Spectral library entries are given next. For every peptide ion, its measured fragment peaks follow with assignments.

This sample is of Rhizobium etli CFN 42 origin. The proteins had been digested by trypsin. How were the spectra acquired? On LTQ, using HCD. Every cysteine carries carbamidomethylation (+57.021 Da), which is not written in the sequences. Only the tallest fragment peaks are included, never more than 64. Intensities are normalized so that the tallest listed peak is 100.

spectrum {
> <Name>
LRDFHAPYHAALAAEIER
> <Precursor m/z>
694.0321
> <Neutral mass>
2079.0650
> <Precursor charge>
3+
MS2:
110.072;32 immonium H / 120.081;23 immonium F / 129.111;63 / 175.120;45 y1 / 178.264;64 /
214.087;56 / 231.113;12 / 242.097;8 / 273.201;8 / 276.136;12 /
289.160;11 / 295.113;22 / 303.179;22 / 330.223;30 / 370.697;10 b6++ /
402.247;20 / 410.141;11 / 417.248;8 y3 / 427.166;12 / 430.243;24 /
447.265;17 / 540.796;21 y10++ / 555.288;40 / 558.301;11 / 569.286;35 b9++ /
575.374;20 / 583.263;15 / 590.807;7 / 604.804;32 b10++ / 617.333;13 y5 /
618.326;12 / 619.841;9 / 640.324;34 b11++ / 661.377;29 / 669.352;15 b5 /
671.355;10 / 671.892;8 / 672.392;9 / 685.833;12 / 688.365;38 y6 /
692.415;7 / 696.864;12 b12++ / 704.416;62 / 706.377;7 y13++ / 712.385;11 /
731.427;9 / 740.386;37 b6 / 791.448;8 / 801.451;33 y7 / 803.485;49 /
872.488;60 y8 / 926.489;10 / 943.524;55 y9 / 945.486;9 / 959.538;39 /
972.510;17 a8 / 976.609;23 / 997.620;9 / 1000.504;32 b8 / 1058.611;32 /
1060.552;17 / 1080.584;15 y10 / 1091.637;100 / 1147.580;19
}
Probability correct: 99%

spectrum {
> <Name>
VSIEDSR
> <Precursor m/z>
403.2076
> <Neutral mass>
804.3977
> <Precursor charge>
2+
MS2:
110.072;8 / 111.092;2 / 112.088;2 immonium R-NH3 / 115.087;3 / 116.071;2 /
120.082;2 / 127.051;1 / 129.103;3 / 129.111;14 / 136.076;5 /
141.103;2 / 155.119;1 / 157.109;2 y1-H2O / 158.093;7 y1-NH3 / 159.114;28 a2 /
169.098;3 b2-H2O / 173.129;18 int SI-CO / 175.120;35 y1 / 178.260;9 / 178.270;4 /
183.114;2 int SI-H2O / 187.109;21 b2 / 195.077;1 / 201.124;7 int SI / 215.140;5 int IE-CO /
219.117;2 / 229.119;2 / 232.142;9 / 243.135;4 int IE / 245.125;5 y2-NH3 /
245.206;2 / 249.161;2 / 259.076;2 / 262.152;98 y2 / 265.131;2 /
274.189;3 / 275.104;2 / 282.183;3 b3-H2O / 288.204;12 / 304.163;3 /
310.157;3 y5++ / 345.226;6 / 348.245;7 / 358.163;2 int IED / 360.153;4 y3-NH3 /
368.195;2 / 377.180;20 y3 / 385.221;2 / 463.272;5 / 479.252;2 /
488.213;5 y4-H2O / 489.198;2 y4-NH3 / 506.223;52 y4 / 515.258;3 / 518.352;3 /
534.308;3 / 558.338;3 / 574.341;2 / 576.357;4 / 619.307;58 y5 /
633.381;3 / 688.330;8 y6-H2O / 706.340;100 y6 / 716.326;5
}
Probability correct: 99%

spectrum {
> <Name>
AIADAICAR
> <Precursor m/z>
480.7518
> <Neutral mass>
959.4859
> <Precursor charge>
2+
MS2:
110.072;5 / 129.111;7 / 131.119;9 / 157.134;95 a2 / 173.129;4 /
175.120;27 y1 / 178.258;7 / 178.268;10 / 181.073;23 / 185.129;41 b2 /
187.072;4 int AD / 201.124;18 / 209.068;18 / 229.120;9 / 246.128;8 int IC-CO /
246.157;42 y2 / 256.167;4 b3 / 258.110;4 int ADA / 266.090;10 / 274.123;11 int IC /
274.189;6 / 300.157;5 int IAD / 348.245;7 / 353.123;4 / 371.692;5 /
392.730;6 / 406.189;10 y3 / 423.237;5 / 424.159;5 / 447.755;4 /
448.250;4 / 462.733;4 / 471.235;8 / 517.271;4 / 518.278;5 /
519.273;14 y4 / 534.325;20 / 536.323;5 / 556.819;6 / 573.229;10 /
576.359;5 / 590.311;28 y5 / 607.348;14 / 616.344;6 / 617.347;11 /
645.358;7 / 647.395;11 / 662.385;19 / 662.858;5 / 675.382;4 /
686.313;16 / 694.392;13 / 705.338;32 y6 / 733.364;4 / 751.413;36 /
760.387;4 / 776.375;100 y7 / 777.405;49 / 784.454;16 / 803.450;4 /
846.346;6 / 848.449;39 / 860.469;11 / 912.513;6
}
Probability correct: 99%

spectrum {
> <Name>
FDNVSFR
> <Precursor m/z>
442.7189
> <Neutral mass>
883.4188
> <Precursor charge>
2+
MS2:
110.072;29 / 115.087;8 / 120.081;84 immonium F / 129.111;80 / 136.076;16 /
143.118;9 / 157.134;9 / 158.093;10 y1-NH3 / 171.114;20 / 173.129;9 /
175.120;62 y1 / 178.259;36 / 178.269;37 / 183.114;9 / 188.140;9 /
193.073;10 / 197.129;9 / 201.124;7 / 215.140;14 / 217.098;13 /
226.120;23 / 229.156;12 / 231.081;8 / 231.117;7 / 231.154;10 /
235.109;19 a2 / 242.151;8 / 243.135;7 / 245.170;9 / 245.206;8 /
246.157;32 / 263.104;11 b2 / 272.173;14 / 273.201;10 / 303.179;11 /
329.195;59 / 330.223;8 / 344.239;68 / 348.245;8 / 357.227;7 /
357.740;10 / 400.232;7 / 409.221;28 y3 / 470.311;11 / 475.229;11 /
508.292;9 y4 / 531.293;11 / 541.347;78 / 558.345;7 / 590.255;26 /
605.308;9 y5-NH3 / 622.335;41 y5 / 629.376;10 / 643.333;17 / 678.336;13 /
703.342;9 / 714.474;30 / 715.409;10 / 720.337;11 y6-NH3 / 737.361;32 y6 /
742.336;7 / 771.496;100 / 772.365;56 / 772.434;15
}
Probability correct: 99%

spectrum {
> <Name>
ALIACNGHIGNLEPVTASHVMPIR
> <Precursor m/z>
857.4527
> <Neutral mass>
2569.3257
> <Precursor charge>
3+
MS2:
110.072;7 immonium H / 120.081;6 / 129.111;14 / 157.134;18 a2 / 169.134;6 int PV-CO /
175.120;23 y1 / 178.261;48 / 178.271;6 / 185.129;19 b2 / 187.145;7 /
191.103;4 / 197.130;6 int PV / 216.099;10 / 253.192;3 / 298.177;3 int PVT /
298.215;9 b3 / 299.137;19 / 369.253;7 b4 / 385.258;10 y3 / 412.222;11 /
420.234;7 y7++ / 506.279;7 y9++ / 516.298;15 y4 / 545.358;8 / 590.286;3 /
604.337;23 y11++ / 615.368;11 y5 / 666.841;4 / 715.367;7 / 742.504;100 /
752.431;10 y6 / 763.894;10 / 824.966;7 / 825.466;11 / 837.407;9 b8 /
839.456;18 y7 / 910.496;16 y8 / 936.513;3 / 950.486;6 b9 / 999.526;3 /
1011.545;29 y9 / 1022.044;6 / 1065.547;3 / 1066.482;9 / 1081.551;10 /
1101.556;3 y20++ / 1102.052;7 y20++ isotope / 1110.611;4 y10 / 1121.557;8 b11 / 1137.065;13 y21++ /
1137.582;14 / 1147.560;7 / 1179.556;3 / 1180.565;6 / 1193.618;4 y22++ /
1194.119;7 y22++ isotope / 1207.670;62 y11 / 1231.625;5 / 1234.638;9 b12 / 1285.690;9 /
1336.704;9 y12 / 1363.687;23 b13 / 1427.630;3 / 1620.862;7 y15
}
Probability correct: 99%